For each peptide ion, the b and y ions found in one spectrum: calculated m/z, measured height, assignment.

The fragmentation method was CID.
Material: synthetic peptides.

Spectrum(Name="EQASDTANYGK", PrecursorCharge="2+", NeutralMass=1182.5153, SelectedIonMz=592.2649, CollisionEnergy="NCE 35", MZ=[204.134,258.108,327.166,329.146,367.198,384.680,416.178,428.196,463.714,481.241,527.744,531.205,552.278,632.252,653.325,703.289,768.352,817.332,855.384,926.421,980.396,1037.417,1054.480], rel=[0.249,0.126,0.048,0.086,0.520,0.056,0.012,0.041,0.321,0.600,0.108,0.123,1.000,0.060,0.712,0.024,0.891,0.044,0.789,0.724,0.056,0.160,0.045], ann=["y2","b2","y6^2","b3","y3","y7^2","b4","y8^2","y9^2","y4","y10^2","b5","y5","b6","y6","b7","y7","b8","y8","y9","b9","b10","y10"])

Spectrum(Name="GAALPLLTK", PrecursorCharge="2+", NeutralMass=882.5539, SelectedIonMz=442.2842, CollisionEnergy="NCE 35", MZ=[129.066,147.113,200.103,248.160,286.194,313.187,342.736,361.245,378.255,410.240,413.773,474.329,523.324,571.381,636.408,684.465,737.456,755.503,826.540], rel=[0.024,0.009,0.191,0.021,0.058,0.361,0.013,0.009,0.138,0.006,0.010,0.007,0.009,1.000,0.027,0.167,0.019,0.282,0.001], ann=["b2","y1","b3","y2","y5^2","b4","y6^2","y3","y7^2","b5","y8^2","y4","b6","y5","b7","y6","b8","y7","y8"])

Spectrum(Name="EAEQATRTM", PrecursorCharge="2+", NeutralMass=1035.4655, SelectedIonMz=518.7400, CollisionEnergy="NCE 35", MZ=[150.058,201.087,251.106,330.130,354.179,393.691,407.207,418.700,444.215,454.219,458.188,508.255,529.225,579.292,630.273,707.350,786.374,836.393,887.422,907.430], rel=[0.047,0.063,0.693,0.075,0.105,0.052,0.864,0.140,0.168,0.055,0.076,1.000,0.124,0.810,0.123,0.271,0.486,0.166,0.127,0.008], ann=["y1","b2","y2","b3","y6^2","b7^2","y3","y7^2","b8^2","y8^2","b4","y4","b5","y5","b6","y6","b7","y7","b8","y8"])

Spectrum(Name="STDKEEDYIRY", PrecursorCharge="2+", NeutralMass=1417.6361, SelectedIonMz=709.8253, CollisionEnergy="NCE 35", MZ=[281.129,304.114,338.182,345.651,365.182,403.164,432.209,451.266,494.225,541.238,558.272,561.251,614.330,615.786,619.288,666.309,690.294,729.357,805.321,858.399,968.384,987.442,1081.468,1115.537,1230.564,1237.570,1331.611], rel=[0.001,0.018,0.170,0.011,0.002,0.002,0.073,0.145,0.011,0.005,0.475,0.210,1.000,0.640,0.358,0.090,0.080,0.331,0.455,0.715,0.043,0.871,0.081,0.073,0.084,0.003,0.001], ann=["b5^2","b3","y2","b6^2","y5^2","b7^2","b4","y3","y7^2","b9^2","y8^2","b5","y4","y9^2","b10^2","y10^2","b6","y5","b7","y6","b8","y7","b9","y8","y9","b10","y10"])